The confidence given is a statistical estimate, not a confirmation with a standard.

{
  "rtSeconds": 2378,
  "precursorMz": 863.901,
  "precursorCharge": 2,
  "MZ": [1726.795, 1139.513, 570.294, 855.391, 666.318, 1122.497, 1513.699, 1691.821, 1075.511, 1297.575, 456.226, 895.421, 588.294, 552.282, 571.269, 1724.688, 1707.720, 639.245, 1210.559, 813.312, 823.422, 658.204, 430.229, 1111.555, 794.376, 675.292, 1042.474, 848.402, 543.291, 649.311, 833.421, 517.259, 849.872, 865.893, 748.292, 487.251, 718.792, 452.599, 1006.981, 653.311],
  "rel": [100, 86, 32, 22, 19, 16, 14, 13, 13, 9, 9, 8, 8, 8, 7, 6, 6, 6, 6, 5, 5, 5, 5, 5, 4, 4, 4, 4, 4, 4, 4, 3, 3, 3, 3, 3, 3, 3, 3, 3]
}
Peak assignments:
b4 430.229
b5 517.259
b6-H2O 570.294
b6-NH3 571.269
b6 588.294
y5 666.318
y6 794.376
precursor-NH3²⁺ 855.391
y7 895.421
y8 1042.474
y9-CH4SO 1075.511
y9-NH3 1122.497
y9 1139.513
y10 1210.559
y11 1297.575
precursor 1726.795
Hits:
  TLTNSAPM[Oxidation]TQSFQER: 95%
Calculated monoisotopic mass: 1725.7992 Da | Explained intensity: 73% | Bonds covered: 7 of 14 | Source protein: Endonuclease domain-containing 1 protein (ENDOD1, O94919) | Protein positions: 159-173 | Neutral mass: 1725.787 Da | Peptide ends: one end was not made by the enzyme | Order taken from the database: T1-N4, S11-R15

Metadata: Source species: Homo sapiens. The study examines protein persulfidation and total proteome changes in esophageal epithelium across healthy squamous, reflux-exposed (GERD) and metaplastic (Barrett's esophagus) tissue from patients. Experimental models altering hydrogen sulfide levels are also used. Sample conditions: material: esophageal biopsy. The digesting enzyme was trypsin. Note that the instrument was timsTOF Pro 2.